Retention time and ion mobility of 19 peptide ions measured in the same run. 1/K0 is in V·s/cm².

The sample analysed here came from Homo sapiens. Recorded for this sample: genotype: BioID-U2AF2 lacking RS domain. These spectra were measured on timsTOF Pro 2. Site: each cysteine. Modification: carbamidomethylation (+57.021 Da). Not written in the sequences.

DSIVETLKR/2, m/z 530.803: 45.3 min, 1/K0 0.893
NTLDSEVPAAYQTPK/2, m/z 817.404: 56.4 min, 1/K0 1.065
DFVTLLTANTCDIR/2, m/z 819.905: 89.4 min, 1/K0 1.078
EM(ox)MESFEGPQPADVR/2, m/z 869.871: 56.4 min, 1/K0 1.099
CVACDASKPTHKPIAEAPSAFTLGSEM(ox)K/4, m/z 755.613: 52.2 min, 1/K0 1.049
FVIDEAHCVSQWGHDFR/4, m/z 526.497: 68.4 min, 1/K0 0.870
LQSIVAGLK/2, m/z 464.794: 56.9 min, 1/K0 0.818
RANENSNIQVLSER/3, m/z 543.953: 38.7 min, 1/K0 0.838
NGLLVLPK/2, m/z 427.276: 62.3 min, 1/K0 0.812
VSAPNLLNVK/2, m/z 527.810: 60.5 min, 1/K0 0.886
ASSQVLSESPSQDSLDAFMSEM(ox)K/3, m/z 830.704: 76.5 min, 1/K0 1.058
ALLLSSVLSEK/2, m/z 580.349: 77.3 min, 1/K0 0.963
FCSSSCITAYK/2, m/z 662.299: 45.4 min, 1/K0 0.972
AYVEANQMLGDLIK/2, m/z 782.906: 84.0 min, 1/K0 1.068
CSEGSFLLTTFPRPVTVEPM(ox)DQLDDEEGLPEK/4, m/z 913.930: 88.9 min, 1/K0 0.961
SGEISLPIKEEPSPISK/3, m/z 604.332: 63.9 min, 1/K0 0.848
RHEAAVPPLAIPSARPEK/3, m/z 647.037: 47.7 min, 1/K0 0.985
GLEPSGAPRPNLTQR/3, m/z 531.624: 45.2 min, 1/K0 0.897
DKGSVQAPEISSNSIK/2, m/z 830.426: 47.0 min, 1/K0 1.083